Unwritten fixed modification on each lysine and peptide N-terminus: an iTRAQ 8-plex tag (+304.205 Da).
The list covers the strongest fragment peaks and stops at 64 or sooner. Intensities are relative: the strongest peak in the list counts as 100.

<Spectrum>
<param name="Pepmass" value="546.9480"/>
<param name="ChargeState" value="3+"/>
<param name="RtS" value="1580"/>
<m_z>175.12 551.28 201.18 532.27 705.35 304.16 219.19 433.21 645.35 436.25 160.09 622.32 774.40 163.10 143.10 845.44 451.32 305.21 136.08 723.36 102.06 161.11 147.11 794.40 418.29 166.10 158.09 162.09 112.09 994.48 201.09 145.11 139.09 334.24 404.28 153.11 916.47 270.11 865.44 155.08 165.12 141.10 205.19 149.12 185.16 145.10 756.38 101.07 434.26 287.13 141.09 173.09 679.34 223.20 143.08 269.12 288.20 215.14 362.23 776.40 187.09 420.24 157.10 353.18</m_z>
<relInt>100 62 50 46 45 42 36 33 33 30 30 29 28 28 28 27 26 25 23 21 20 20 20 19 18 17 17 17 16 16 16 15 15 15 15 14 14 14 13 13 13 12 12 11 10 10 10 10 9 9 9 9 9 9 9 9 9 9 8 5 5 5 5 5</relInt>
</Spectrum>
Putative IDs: {"MDATAAELVEER": 0.99}
Mods: only the fixed ones; Calculated mass: 1637.8237 Da; Residues the ladder does not order: none
Peak assignments:
102.06 → immonium E
112.09 → immonium R-NH3
143.08 → internal AA
145.10 → internal AT-CO
155.08 → internal AT-H2O
158.09 → y1-NH3+
173.09 → internal AT
175.12 → y1+
201.09 → internal AE
287.13 → y2-NH3+
304.16 → y2+
305.21 → tag ion
433.21 → y3+
436.25 → b1+
532.27 → y4+
551.28 → b2+
622.32 → b3+
645.35 → y5+
705.35 → b4-H2O+
723.36 → b4+
756.38 → y6-H2O+
774.40 → y6+
776.40 → b5-H2O+
794.40 → b5+
845.44 → y7+
865.44 → b6+
916.47 → y8+
994.48 → b7+

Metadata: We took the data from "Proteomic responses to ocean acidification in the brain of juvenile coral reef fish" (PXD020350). Sample: Acanthochromis polyacanthus. The study examines how elevated CO2 (short-term, long-term developmental and inter-generational exposure) affects the brain proteome of 5-week-old juvenile spiny damselfish whose parents were either behaviourally sensitive or tolerant to elevated CO2. Pools of three brains per treatment and parental phenotype were labelled with iTRAQ 8-plex, giving two experiments (two family lines) each mixing four CO2 treatments for two parental phenotypes. Recorded for this sample: material: whole brain; time: juvenile, 5 weeks old; extract: protein, tryptic peptides, SCX fractionated; mixed channels: control and elevated CO2 (short-term, long-term, inter-generational) for sensitive and tolerant parental phenotypes. The proteins had been digested by trypsin. The experiment used Q Exactive HF as its mass spectrometer.